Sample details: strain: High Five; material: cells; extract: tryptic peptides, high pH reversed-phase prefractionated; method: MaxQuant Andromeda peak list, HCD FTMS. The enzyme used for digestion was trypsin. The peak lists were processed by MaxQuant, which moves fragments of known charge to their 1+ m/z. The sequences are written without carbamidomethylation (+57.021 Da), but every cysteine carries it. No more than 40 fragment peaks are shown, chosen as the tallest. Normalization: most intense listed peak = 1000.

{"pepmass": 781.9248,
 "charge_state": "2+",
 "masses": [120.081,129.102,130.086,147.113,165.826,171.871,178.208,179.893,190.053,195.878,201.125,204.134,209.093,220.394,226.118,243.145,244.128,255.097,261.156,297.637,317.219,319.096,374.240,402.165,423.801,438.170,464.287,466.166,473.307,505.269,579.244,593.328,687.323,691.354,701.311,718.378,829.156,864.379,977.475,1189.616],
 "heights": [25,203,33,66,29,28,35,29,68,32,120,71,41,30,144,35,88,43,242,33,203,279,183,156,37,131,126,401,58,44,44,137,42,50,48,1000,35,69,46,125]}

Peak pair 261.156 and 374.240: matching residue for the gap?
The residue mass of leucine or isoleucine (L/I) is 113.084, which matches the gap of 113.084.

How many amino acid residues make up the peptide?
It contains 13 residues.

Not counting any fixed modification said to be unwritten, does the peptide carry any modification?
No, nothing to report.

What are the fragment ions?
y1-H2O: 129.102
y1-NH3: 130.086
y1: 147.113
a2: 201.125
y2-H2O: 243.145
y2-NH3: 244.128
y2: 261.156
y3: 374.240
y4: 473.307
int(DYLL): 505.269
b6: 701.311
b7: 864.379
b8: 977.475
b10: 1189.616

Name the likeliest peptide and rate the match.
1. DLDNKDYLLVINK (high)

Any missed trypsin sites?
1, namely after K5.

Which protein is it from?
Calcyclin-binding protein (LOC113492383, A0A7E5VBK1, Trichoplusia ni), residues 120 to 132.